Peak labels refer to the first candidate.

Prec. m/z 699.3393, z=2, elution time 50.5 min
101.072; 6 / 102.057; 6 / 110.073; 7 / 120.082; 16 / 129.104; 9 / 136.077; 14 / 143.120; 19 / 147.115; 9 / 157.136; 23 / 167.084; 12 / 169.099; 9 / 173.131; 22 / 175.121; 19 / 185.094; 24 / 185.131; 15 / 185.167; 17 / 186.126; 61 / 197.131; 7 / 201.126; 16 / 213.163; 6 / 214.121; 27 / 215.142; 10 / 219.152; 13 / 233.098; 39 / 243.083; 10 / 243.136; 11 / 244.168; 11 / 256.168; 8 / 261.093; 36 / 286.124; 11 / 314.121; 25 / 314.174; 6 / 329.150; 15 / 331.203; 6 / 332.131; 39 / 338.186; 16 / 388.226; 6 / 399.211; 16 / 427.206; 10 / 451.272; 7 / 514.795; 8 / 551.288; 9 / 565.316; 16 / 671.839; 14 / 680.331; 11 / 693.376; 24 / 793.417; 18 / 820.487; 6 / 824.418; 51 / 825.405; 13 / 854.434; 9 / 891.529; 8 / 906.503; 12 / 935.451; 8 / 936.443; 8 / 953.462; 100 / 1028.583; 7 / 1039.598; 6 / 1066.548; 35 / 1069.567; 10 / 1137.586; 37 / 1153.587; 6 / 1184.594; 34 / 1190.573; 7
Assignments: y1 +R (175.12); y2 +Y (338.19); y3 +L (451.27); y4 +N (565.32); y5 +Q (693.38); y6 +M (824.42); y7 +E (953.46); y8 +I (1066.55); y9 +A (1137.59); b2 +EM (261.09); b3 +A (332.13); y7-H2O (935.45); y7-NH3 (936.44); b2-H2O (243.08); b3-H2O (314.12); b4-H2O (427.21); a1 (102.06); a2 (233.10); internal AI-CO (157.14); internal AI (185.13); internal IE-CO (215.14); internal IE (243.14); internal AIE (314.17); Q immonium (101.07); Y immonium (136.08)
Best match: EMAIEMQNLYR - firm, 99%
Chemical formula: C59H96N16O19S2
Calculated mass: 1396.6479 Da
Mass error: +11.5 ppm
Bond coverage: 9 of 10
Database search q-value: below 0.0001
Protein match: PTS cellobiose transporter subunit IIA (KII88_03080, A0AB35FXZ0)
Position in protein: 91-101
Neutral mass: 1396.664 Da

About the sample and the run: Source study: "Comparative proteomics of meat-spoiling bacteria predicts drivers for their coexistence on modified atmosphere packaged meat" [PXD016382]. Sample conditions: material: bacterial cells; medium: meat simulation medium; time: exponential growth phase. Proteolytic enzyme: trypsin. MS2 spectra: HCD, acquired on Q Exactive HF-X.